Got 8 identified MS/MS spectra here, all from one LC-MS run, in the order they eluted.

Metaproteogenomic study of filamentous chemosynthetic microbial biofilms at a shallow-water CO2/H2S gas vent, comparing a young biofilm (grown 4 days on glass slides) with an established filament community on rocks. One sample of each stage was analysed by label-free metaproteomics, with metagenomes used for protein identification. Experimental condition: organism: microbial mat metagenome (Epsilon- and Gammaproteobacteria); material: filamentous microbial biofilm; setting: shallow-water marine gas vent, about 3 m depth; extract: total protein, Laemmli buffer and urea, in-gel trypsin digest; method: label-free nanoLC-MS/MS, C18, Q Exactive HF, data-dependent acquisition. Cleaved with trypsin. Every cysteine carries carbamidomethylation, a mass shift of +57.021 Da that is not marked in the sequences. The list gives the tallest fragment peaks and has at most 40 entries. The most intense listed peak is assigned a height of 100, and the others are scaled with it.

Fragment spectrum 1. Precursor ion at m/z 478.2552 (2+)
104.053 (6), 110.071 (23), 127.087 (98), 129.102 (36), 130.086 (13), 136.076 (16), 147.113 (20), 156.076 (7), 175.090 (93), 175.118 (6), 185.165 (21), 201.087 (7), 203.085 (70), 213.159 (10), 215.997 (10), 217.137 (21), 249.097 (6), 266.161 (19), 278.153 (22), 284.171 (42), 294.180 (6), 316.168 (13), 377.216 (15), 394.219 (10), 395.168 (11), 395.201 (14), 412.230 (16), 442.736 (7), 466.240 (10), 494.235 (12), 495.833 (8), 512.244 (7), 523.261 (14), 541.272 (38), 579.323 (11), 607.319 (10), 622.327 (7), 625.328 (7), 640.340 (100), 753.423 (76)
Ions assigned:
147.11,y1 +K
284.17,y2 +H
412.23,y3 +Q
541.27,y4 +E
640.34,y5 +V
753.42,y6 +L
377.22,y6++
442.74,y7++ +M
203.09,b2 +AM
316.17,b3 +L
129.10,y1-H2O
130.09,y1-NH3
266.16,y2-H2O
394.22,y3-H2O
395.20,y3-NH3
523.26,y4-H2O
622.33,y5-H2O
175.09,a2
185.17,LV-CO internal
213.16,LV internal
395.17,EQH internal
494.24,VEQH internal
104.05,immonium M
110.07,immonium H
Leading candidate: AMLVEQHK (prob. 99%)
Modifications: none | Mass error: +0.2 ppm | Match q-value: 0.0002

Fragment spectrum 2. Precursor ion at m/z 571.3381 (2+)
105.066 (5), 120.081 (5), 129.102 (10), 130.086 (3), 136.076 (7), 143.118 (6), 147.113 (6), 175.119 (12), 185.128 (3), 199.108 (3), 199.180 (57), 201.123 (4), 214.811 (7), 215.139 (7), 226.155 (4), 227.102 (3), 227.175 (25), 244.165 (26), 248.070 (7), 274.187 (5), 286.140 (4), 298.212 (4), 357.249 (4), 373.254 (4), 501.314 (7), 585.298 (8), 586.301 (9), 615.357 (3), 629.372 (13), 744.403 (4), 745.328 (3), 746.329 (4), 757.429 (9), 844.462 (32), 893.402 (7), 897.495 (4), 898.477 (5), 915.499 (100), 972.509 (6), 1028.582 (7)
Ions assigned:
175.12,y1 +R
274.19,y2 +V
373.25,y3 +V
501.31,y4 +Q
629.37,y5 +Q
757.43,y6 +Q
844.46,y7 +S
915.50,y8 +A
1028.58,y9 +I
227.18,b2 +II
298.21,b3 +A
897.50,y8-H2O
898.48,y8-NH3
199.18,a2
185.13,IA internal
Leading candidate: IIASQQQVVR (prob. 99%)
Modifications: none | Mass error: +0.1 ppm | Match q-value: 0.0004

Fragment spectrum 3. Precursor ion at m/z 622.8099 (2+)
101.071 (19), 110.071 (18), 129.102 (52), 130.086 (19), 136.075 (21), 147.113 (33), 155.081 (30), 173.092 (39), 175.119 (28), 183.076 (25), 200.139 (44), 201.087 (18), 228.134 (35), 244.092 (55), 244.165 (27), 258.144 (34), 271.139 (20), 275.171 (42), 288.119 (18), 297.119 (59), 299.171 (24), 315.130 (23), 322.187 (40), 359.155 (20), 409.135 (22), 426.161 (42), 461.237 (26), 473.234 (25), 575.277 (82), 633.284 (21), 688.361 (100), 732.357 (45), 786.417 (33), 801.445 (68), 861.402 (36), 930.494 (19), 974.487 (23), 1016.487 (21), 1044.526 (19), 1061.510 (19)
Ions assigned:
147.11,y1 +K
275.17,y2 +Q
461.24,y4 +AD
575.28,y5 +N
688.36,y6 +L
801.45,y7 +L
930.49,y8 +E
1044.53,y9 +N
201.09,b2 +EA
315.13,b3 +N
129.10,y1-H2O
130.09,y1-NH3
258.14,y2-NH3
183.08,b2-H2O
297.12,b3-H2O
426.16,b4-H2O
173.09,a2
200.14,LN-CO internal
228.13,LN internal
244.09,NE internal
299.17,LNA internal
101.07,immonium Q
Leading candidate: EANELLNADQK (prob. 99%)
Modifications: none | Mass error: +0.6 ppm | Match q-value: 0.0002

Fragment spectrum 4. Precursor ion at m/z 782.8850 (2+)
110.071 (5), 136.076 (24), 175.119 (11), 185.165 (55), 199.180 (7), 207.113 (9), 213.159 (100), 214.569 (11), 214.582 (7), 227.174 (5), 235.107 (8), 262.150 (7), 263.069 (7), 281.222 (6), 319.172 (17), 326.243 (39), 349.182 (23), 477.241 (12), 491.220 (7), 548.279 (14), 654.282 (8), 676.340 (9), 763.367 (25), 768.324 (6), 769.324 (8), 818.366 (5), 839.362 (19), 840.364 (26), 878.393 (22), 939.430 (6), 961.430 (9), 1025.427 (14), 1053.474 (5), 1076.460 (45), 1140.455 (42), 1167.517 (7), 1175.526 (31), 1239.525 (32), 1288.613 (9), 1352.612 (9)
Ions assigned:
175.12,y1 +R
262.15,y2 +S
349.18,y3 +S
477.24,y4 +Q
548.28,y5 +A
676.34,y6 +Q
763.37,y7 +S
878.39,y8 +D
1025.43,y9 +M(+15.99)
1140.46,y10 +D
1239.53,y11 +V
1352.61,y12 +I
213.16,b2 +VL
326.24,b3 +I
961.43,y9-CH4SO
1076.46,y10-CH4SO
1175.53,y11-CH4SO
1288.61,y12-CH4SO
185.17,a2
199.18,LI-CO internal
227.17,LI internal
263.07,DM(+15.99) internal
Leading candidate: VLIVDM(+15.99)DSQAQSSR (prob. 99%)
Modifications: oxidation on M6 | Mass error: -0.5 ppm | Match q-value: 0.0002

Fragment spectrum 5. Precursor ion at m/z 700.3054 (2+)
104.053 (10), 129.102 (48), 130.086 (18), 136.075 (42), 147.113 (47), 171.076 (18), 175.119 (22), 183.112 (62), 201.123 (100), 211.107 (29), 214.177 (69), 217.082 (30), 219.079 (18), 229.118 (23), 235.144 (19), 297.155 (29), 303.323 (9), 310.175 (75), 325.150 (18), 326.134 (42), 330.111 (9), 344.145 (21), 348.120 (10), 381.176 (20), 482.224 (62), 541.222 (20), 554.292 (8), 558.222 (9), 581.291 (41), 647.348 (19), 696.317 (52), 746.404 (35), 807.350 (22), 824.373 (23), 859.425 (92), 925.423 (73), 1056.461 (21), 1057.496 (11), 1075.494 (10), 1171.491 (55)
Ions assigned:
147.11,y1 +K
310.18,y2 +Y
482.22,y4 +GD
581.29,y5 +V
696.32,y6 +D
824.37,y7 +Q
925.42,y8 +T
1056.46,y9 +M
1171.49,y10 +D
229.12,b2 +EV
344.15,b3 +D
129.10,y1-H2O
130.09,y1-NH3
807.35,y7-NH3
211.11,b2-H2O
326.13,b3-H2O
558.22,b5-H2O
201.12,a2
330.11,DMT-H2O internal
348.12,DMT internal
104.05,immonium M
136.08,immonium Y
Leading candidate: EVDMTQDVGDYK (prob. 99%)
Modifications: none | Mass error: -0.8 ppm | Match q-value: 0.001

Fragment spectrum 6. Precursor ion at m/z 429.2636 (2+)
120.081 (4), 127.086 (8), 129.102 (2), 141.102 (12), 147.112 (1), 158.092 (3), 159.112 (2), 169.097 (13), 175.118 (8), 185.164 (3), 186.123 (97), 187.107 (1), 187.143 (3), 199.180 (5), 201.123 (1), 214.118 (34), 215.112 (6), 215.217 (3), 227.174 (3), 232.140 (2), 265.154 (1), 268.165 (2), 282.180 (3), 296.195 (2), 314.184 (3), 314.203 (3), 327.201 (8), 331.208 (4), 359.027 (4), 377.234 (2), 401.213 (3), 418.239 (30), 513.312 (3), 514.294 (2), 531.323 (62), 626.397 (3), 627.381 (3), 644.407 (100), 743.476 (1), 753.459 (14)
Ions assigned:
175.12,y1 +R
232.14,y2 +G
331.21,y3 +V
418.24,y4 +S
531.32,y5 +L
644.41,y6 +I
743.48,y7 +V
214.12,b2 +NV
327.20,b3 +I
158.09,y1-NH3
215.11,y2-NH3
314.18,y3-NH3
401.21,y4-NH3
513.31,y5-H2O
514.29,y5-NH3
627.38,y6-NH3
186.12,a2
159.11,SV-CO internal
169.10,SV-H2O internal
187.11,SV internal
199.18,IL-CO internal
201.12,LS internal
227.17,IL internal
Leading candidate: NVILSVGR (prob. 99%)
Modifications: none | Mass error: -0.5 ppm | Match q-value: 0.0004

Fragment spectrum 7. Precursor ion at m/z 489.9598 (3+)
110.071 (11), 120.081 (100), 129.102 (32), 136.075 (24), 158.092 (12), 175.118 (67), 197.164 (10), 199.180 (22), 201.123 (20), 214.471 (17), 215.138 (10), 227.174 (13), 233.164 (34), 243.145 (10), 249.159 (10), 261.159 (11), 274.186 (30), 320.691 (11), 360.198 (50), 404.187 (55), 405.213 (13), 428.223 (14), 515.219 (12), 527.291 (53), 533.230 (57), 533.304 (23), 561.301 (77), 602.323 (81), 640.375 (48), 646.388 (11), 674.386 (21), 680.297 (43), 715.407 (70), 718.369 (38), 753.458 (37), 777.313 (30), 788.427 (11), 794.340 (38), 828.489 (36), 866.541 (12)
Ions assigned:
175.12,y1 +R
360.20,y3 +GQ
602.32,y5 +LE
715.41,y6 +L
828.49,y7 +I
243.15,b2 +NK
428.22,b4 +GQ
527.29,b5 +V
640.38,b6 +L
320.69,b6++
753.46,b7 +I
866.54,b8 +L
158.09,y1-NH3
Leading candidate: NKGQVLILLEGQR (prob. 99%)
Modifications: none | Mass error: +0.4 ppm | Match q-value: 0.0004

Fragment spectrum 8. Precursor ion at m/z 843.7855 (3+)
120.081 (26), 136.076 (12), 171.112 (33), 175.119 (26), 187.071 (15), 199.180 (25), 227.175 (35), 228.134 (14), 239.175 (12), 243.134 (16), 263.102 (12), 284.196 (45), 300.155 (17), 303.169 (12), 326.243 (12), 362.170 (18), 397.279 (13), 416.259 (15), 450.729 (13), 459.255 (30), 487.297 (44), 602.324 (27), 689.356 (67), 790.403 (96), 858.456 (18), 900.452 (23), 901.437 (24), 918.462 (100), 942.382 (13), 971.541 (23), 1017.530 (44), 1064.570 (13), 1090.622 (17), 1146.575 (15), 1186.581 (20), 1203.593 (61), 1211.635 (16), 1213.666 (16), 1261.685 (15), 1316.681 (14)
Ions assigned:
175.12,y1 +R
416.26,y3 +QI
487.30,y4 +A
602.32,y5 +D
689.36,y6 +S
790.40,y7 +T
918.46,y8 +Q
1017.53,y9 +V
1146.58,y10 +E
1203.59,y11 +G
1316.68,y12 +L
171.11,b2 +VA
284.20,b3 +I
397.28,b4 +L
858.46,b9
971.54,b10 +L
1213.67,b12 +LE
900.45,y8-H2O
901.44,y8-NH3
450.73,y8-H2O++
187.07,GE internal
199.18,IL-CO internal
227.18,IL internal
228.13,VQ internal
243.13,EL internal
300.16,ELG internal
Leading candidate: VAILSTGSELLELGEVQTSDAQIR (prob. 99%)
Modifications: none | Mass error: +0.5 ppm | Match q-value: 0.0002